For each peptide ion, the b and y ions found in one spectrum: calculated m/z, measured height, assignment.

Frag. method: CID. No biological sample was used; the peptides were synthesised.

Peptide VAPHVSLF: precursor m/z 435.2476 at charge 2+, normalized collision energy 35
- 166.086 : 0.82 = y1
- 171.113 : 0.29 = b2
- 279.170 : 0.11 = y2
- 296.166 : 0.02 = b6 2+
- 350.195 : 0.17 = y6 2+
- 352.708 : 0.31 = b7 2+
- 366.202 : 0.04 = y3
- 385.713 : 0.05 = y7 2+
- 405.224 : 0.08 = b4
- 465.271 : 0.06 = y4
- 504.293 : 0.08 = b5
- 591.325 : 0.11 = b6
- 602.330 : 0.01 = y5
- 699.382 : 0.95 = y6
- 704.409 : 1.00 = b7
- 770.420 : 0.04 = y7

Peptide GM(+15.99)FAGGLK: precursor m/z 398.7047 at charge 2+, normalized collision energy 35
- 147.113 : 0.03 = y1
- 187.624 : 0.20 = y4 2+
- 205.064 : 0.26 = b2
- 260.197 : 0.01 = y2
- 317.218 : 0.02 = y3
- 352.133 : 0.10 = b3
- 370.194 : 0.09 = y7 2+
- 374.240 : 0.14 = y4
- 423.170 : 0.04 = b4
- 445.277 : 0.25 = y5
- 592.345 : 1.00 = y6
- 650.297 : 0.04 = b7

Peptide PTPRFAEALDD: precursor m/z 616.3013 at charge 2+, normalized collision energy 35
- 199.108 : 0.11 = b2
- 249.072 : 0.18 = y2
- 296.160 : 0.02 = b3
- 300.169 : 0.05 = b5 2+
- 335.687 : 0.02 = b6 2+
- 362.156 : 0.07 = y3
- 400.208 : 0.07 = b7 2+
- 433.193 : 0.06 = y4
- 435.727 : 0.35 = b8 2+
- 452.262 : 0.06 = b4
- 468.725 : 0.01 = y8 2+
- 492.269 : 0.25 = b9 2+
- 517.251 : 0.22 = y9 2+
- 549.783 : 1.00 = b10 2+
- 562.235 : 0.05 = y5
- 567.775 : 0.03 = y10 2+
- 599.330 : 0.07 = b5
- 633.273 : 0.01 = y6
- 670.367 : 0.16 = b6
- 780.341 : 0.03 = y7
- 799.410 : 0.35 = b7
- 870.447 : 0.43 = b8
- 983.531 : 0.42 = b9
- 1033.495 : 0.67 = y9
- 1098.558 : 0.02 = b10
- 1134.543 : 0.03 = y10

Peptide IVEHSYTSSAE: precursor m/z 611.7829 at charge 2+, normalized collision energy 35
- 213.160 : 0.05 = b2
- 219.098 : 0.28 = y2
- 283.650 : 0.01 = b5 2+
- 306.130 : 0.16 = y3
- 342.202 : 0.03 = b3
- 393.162 : 0.33 = y4
- 415.706 : 0.02 = b7 2+
- 441.185 : 0.02 = y8 2+
- 459.222 : 0.03 = b8 2+
- 479.261 : 0.12 = b4
- 494.209 : 0.73 = y5
- 502.738 : 0.20 = b9 2+
- 505.707 : 0.09 = y9 2+
- 538.256 : 0.66 = b10 2+
- 555.241 : 0.09 = y10 2+
- 566.293 : 0.14 = b5
- 657.273 : 0.06 = y6
- 729.357 : 0.40 = b6
- 744.305 : 0.05 = y7
- 830.404 : 0.73 = b7
- 881.364 : 0.07 = y8
- 917.436 : 0.43 = b8
- 1004.468 : 0.64 = b9
- 1010.406 : 0.22 = y9
- 1075.505 : 1.00 = b10
- 1109.475 : 0.02 = y10